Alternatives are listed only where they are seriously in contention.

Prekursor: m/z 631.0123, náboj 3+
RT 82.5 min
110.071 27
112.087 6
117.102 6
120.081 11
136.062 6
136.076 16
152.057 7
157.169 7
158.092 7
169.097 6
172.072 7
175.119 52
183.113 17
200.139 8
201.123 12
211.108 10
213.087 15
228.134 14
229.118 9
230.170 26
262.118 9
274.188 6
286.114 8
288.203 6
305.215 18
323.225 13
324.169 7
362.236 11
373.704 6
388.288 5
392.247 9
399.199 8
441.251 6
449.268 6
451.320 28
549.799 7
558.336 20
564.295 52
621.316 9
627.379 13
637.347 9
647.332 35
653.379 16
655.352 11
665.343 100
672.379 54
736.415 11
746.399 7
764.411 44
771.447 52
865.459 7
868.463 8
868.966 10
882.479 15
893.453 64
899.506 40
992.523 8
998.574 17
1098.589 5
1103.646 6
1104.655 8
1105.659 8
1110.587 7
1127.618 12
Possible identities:
1. (tmtpro)-SGDTVEVQVNGNLVR [99%]
PTMs: a TMTpro tag on the N-terminus
Elemental formula: C73[13C]7H136N22[15N]2O28
Calculated monoisotopic mass: 1890.0131 Da
Precursor mass error: +1.0 ppm
Intensity explained: 71%
Bond coverage: 12 of 14
Precursor neutral mass: 1890.015 Da
Order taken from the database: G11-L13
Annotated peaks: y1+ at 175.119, y2+ at 274.188, y5+ at 558.336, y6+ at 672.379, y7+ at 771.447, y8+ at 899.506, y9+ at 998.574, y10+ at 1127.618, b1+ at 392.247, b2+ at 449.268, b3+ at 564.295, b4+ at 665.343, b5+ at 764.411, b6+ at 893.453, b7+ at 992.523, y1-NH3+ at 158.092, y6-NH3+ at 655.352, y8-NH3+ at 882.479, y10-NH3+ at 1110.587, b4-H2O+ at 647.332, b5-H2O+ at 746.399, a4+ at 637.347, a5+ at 736.415, a6+ at 865.459, internal NG at 172.072, internal TV-H2O at 183.113, internal VQ-CO at 200.139, internal TV at 201.123, internal VE-H2O at 211.108, internal VQ at 228.134, internal VE at 229.118, internal NGN at 286.114, internal QVNG at 399.199, immonium R-NH3 at 112.087, tag ion at 305.215

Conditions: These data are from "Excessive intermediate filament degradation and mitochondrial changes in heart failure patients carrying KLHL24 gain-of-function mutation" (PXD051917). The sample was prepared from Homo sapiens. Protein cleavage by trypsin. Mass spectrometer: Orbitrap Exploris 480. Fragmentation method: HCD.